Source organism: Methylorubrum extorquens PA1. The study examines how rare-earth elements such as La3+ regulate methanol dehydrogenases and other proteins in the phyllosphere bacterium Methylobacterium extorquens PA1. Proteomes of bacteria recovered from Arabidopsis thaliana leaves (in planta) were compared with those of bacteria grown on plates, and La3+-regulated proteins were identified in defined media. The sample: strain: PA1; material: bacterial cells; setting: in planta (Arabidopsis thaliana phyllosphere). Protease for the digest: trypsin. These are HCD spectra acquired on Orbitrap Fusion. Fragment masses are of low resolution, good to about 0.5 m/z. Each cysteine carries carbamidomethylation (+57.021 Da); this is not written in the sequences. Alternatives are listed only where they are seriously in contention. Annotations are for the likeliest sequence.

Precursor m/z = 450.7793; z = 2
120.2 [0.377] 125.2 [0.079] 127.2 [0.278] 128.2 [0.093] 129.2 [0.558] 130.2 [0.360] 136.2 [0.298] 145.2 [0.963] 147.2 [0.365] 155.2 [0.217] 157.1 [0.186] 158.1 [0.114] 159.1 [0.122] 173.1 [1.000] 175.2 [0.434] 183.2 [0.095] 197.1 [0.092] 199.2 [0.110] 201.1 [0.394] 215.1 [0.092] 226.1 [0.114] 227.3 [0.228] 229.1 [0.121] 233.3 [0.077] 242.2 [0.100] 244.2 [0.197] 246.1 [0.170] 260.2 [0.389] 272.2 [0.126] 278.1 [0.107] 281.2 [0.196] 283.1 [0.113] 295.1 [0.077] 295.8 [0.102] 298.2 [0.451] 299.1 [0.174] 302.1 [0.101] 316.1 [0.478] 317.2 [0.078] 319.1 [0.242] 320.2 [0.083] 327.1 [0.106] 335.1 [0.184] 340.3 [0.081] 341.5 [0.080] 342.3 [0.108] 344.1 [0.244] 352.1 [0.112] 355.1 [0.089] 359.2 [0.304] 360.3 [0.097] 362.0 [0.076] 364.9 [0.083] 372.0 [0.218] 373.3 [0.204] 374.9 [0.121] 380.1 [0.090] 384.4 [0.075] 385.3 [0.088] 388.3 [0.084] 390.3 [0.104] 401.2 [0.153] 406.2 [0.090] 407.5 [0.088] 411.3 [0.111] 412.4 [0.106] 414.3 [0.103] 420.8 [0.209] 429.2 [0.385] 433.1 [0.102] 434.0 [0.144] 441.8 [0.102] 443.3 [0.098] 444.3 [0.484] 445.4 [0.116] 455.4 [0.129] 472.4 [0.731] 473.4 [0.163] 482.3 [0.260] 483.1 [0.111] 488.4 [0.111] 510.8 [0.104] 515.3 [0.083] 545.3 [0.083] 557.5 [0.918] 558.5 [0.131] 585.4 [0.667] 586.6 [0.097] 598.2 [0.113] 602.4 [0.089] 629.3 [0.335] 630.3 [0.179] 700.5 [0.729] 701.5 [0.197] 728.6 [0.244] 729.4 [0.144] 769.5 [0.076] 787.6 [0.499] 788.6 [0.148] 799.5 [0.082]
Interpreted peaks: y1 = 175.2 | y2 = 246.1 | y3 = 359.2 | y4 = 472.4 | y5 = 585.4 | y6 = 700.5 | y7 = 787.6 | b2 = 201.1 | b3 = 316.1 | b4 = 429.2 | y1-H2O = 157.1 | y7-H2O = 769.5 | b3-H2O = 298.2 | b4-H2O = 411.3 | a2 = 173.1 | p-H2O++ = 441.8 | y3 iso1 = 360.3 | y4 iso1 = 473.4 | y5 iso1 = 586.6 | y6 iso1 = 701.5 | y7 iso1 = 788.6
Proposed sequence: LSDLLLAR (confident)
Molecular formula: C40H73N11O12
Theoretical neutral mass: 899.5440 Da
Mass error: +0.0 ppm
Explained intensity: 35%
Backbone bonds with an ion: 7 of 7